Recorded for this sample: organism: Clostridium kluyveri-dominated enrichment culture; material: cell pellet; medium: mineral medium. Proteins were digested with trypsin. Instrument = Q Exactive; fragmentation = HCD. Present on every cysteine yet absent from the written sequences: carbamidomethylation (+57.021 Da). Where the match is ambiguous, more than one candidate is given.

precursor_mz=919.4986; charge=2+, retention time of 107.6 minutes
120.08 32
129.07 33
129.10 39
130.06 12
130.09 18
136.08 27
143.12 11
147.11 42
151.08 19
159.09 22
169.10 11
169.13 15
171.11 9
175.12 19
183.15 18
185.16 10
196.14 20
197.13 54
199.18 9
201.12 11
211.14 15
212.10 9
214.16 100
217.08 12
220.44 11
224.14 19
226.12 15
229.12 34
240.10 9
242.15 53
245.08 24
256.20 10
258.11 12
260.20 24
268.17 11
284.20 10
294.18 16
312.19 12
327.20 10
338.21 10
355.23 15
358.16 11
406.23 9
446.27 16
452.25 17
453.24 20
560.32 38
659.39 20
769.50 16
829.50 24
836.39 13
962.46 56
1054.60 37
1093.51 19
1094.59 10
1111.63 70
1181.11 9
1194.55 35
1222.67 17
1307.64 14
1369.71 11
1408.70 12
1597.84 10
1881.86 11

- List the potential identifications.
  QILDEQGPQGLVNWIK, 99%

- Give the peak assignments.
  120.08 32 ?
129.07 33 ?
129.10 39 y1-H2O
130.06 12 ?
130.09 18 y1-NH3
136.08 27 ?
143.12 11 int(GL-CO)
147.11 42 y1
151.08 19 ?
159.09 22 imm W
169.10 11 ?
169.13 15 ?
171.11 9 int(GL)
175.12 19 ?
183.15 18 ?
185.16 10 ?
196.14 20 ?
197.13 54 ?
199.18 9 ?
201.12 11 int(LD-CO)
211.14 15 ?
212.10 9 ?
214.16 100 a2
217.08 12 int(DE-CO)
220.44 11 ?
224.14 19 b2-H2O
226.12 15 int(PQ)
229.12 34 int(LD)
240.10 9 int(EQ-H2O)
242.15 53 b2
245.08 24 int(DE)
256.20 10 ?
258.11 12 int(EQ)
260.20 24 y2
268.17 11 ?
284.20 10 ?
294.18 16 ?
312.19 12 ?
327.20 10 int(LVN)
338.21 10 b3-NH3
355.23 15 b3
358.16 11 int(LDE)
406.23 9 ?
446.27 16 y3
452.25 17 b4-H2O
453.24 20 b4-NH3
560.32 38 y4
659.39 20 y5
769.50 16 ?
829.50 24 y7
836.39 13 ?
962.46 56 ?
1054.60 37 y9
1093.51 19 ?
1094.59 10 y10-NH3
1111.63 70 y10
1181.11 9 ?
1194.55 35 ?
1222.67 17 y11-NH3
1307.64 14 ?
1369.71 11 ?
1408.70 12 ?
1597.84 10 ?
1881.86 11 ?

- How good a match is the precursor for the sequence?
  The deviation from the calculated m/z of 919.4940 is +5.0 ppm.

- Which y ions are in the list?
  y1, y2, y3, y4, y5, y7, y9 and y10.

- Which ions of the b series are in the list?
  b2 and b3.